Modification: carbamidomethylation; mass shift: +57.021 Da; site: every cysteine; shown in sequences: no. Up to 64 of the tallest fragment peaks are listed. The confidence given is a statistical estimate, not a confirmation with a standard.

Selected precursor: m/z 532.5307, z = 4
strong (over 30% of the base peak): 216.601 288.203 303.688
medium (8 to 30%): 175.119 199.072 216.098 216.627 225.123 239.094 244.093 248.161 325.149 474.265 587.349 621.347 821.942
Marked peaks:
175.12  y1
288.20  y2
474.27  y4
587.35  y5
821.94  y14++
244.09  b2
216.10  a2
Assignment: NELQVNLNDKDKEIADLR
Confidence: highly likely
Other contenders: n/a
Modified residues: none | Chemical formula: C89H151N27O33 | Calculated mass: 2126.0968 Da | Bond coverage: 6 of 17 | Protein match: Serine/threonine-protein kinase MRCK beta (SMU_1158c, Q8DU01) | Location: 53-70 | Organism: Streptococcus mutans | Precursor neutral mass: 2126.094 Da | Stretches of unproven order: N1-E2, L3-Q4, V5-E13, A15-D16

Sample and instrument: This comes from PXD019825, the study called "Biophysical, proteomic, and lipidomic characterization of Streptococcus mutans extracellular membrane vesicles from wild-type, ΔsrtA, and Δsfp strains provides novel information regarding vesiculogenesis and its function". The biological material was derived from Streptococcus mutans serotype C. Sample conditions: material: cytoplasmic membrane; medium: Terleckyj defined medium; genotype: wild type. Digest: trypsin. Instrument | Q Exactive HF.